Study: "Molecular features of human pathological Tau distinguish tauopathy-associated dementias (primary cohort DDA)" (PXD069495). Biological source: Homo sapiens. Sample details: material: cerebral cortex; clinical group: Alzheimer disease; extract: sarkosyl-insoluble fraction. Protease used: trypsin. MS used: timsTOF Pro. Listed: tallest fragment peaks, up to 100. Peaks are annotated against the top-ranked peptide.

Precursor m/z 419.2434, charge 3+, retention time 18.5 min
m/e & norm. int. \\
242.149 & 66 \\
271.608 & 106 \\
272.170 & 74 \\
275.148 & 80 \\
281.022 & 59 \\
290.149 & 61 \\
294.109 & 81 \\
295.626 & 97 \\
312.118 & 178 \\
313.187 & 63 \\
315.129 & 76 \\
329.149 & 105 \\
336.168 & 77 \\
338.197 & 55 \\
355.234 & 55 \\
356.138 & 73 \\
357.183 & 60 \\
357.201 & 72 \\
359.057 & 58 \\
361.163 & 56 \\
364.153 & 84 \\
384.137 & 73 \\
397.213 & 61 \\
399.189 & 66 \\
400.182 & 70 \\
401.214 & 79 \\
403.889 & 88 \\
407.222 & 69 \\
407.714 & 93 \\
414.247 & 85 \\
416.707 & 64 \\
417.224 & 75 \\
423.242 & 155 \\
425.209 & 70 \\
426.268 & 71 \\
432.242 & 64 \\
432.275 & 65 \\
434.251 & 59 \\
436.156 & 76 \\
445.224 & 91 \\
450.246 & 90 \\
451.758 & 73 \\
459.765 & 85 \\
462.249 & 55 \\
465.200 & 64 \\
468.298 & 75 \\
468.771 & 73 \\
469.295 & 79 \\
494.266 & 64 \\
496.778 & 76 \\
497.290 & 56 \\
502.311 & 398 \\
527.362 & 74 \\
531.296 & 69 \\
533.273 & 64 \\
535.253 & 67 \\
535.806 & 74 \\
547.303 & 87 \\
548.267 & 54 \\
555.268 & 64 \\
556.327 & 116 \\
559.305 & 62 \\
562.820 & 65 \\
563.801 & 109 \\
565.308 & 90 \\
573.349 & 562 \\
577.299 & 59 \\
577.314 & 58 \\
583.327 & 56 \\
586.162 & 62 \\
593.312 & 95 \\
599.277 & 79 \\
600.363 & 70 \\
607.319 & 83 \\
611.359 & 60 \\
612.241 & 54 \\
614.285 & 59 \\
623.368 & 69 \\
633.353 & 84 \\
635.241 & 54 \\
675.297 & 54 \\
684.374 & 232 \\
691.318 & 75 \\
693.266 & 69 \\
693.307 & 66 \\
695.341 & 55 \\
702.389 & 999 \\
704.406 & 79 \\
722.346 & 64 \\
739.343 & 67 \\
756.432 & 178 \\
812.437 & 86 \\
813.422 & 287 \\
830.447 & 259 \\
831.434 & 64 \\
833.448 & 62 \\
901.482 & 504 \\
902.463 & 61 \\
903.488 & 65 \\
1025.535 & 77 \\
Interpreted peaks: y4 502.311; y5 573.349; y6 702.389; y7 830.447; y8 901.482; b2 242.149; b3 355.234; b4 426.268; y3-NH3 414.247; y5-NH3 556.327; y6-H2O 684.374; y7-H2O 812.437; y7-NH3 813.422; y7-NH3^2+ 407.222; y10-H2O^2+ 562.820; internal-QLA 313.187; internal-AQEA 400.182
Peptide: LQLAQEAAQKR, 99%
PTMs: none
Chemical formula: C53H94N18O17
Mass error: +3.1 ppm
Backbone bonds with an ion: 6 of 10
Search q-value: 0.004
Source protein: Plectin (PLEC, Q15149)
Residues: 2173-2183
Precursor neutral mass: 1254.708 Da